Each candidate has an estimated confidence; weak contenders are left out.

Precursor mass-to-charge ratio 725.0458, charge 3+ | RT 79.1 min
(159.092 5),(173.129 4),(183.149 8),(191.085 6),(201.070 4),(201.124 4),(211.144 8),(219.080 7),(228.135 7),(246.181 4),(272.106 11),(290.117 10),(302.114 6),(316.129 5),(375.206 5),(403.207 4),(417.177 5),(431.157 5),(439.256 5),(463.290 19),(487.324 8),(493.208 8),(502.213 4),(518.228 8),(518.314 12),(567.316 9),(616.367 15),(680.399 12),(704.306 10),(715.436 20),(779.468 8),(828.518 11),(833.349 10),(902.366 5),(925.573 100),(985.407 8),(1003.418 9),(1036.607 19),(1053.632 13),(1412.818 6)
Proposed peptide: MSAIDWESTVQPLVEQLVK
ID confidence: very high, 99%
Next best: none
Molecular formula: C97H157N23O31S
Calculated mass: 2172.1137 Da
Error: +0.9 ppm
Bond coverage: 12 of 18
Taxon: Photorhabdus laumondii
Order not fixed by the main ion series: M1-S2, I4-D5, S8-V10, Q16-L17, V18-K19
Annotated peaks: immonium W 159.092, TV-CO internal 173.129, PL-CO internal 183.149, a2 191.085, b2-H2O 201.070, TV internal 201.124, PL internal 211.144, b2 219.080, VQ internal 228.135, y2 246.181, b3-H2O 272.106, b3 290.117, DW internal 302.114, WE internal 316.129, DWE internal 431.157, PLVE internal 439.256, y8 2+ 463.290, y4 487.324, b5 518.228, y9-H2O 2+ 518.314, PLVEQ internal 567.316, y5 616.367, PLVEQL internal 680.399, b6 704.306, y6 715.436, y7 828.518, b7 833.349, b8-H2O 902.366, y8 925.573, b9-H2O 1003.418, y9-NH3 1036.607, y9 1053.632

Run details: Source organism: Photorhabdus laumondii. Proteins were subjected to digestion with trypsin. Mass spectrometer used: Q Exactive.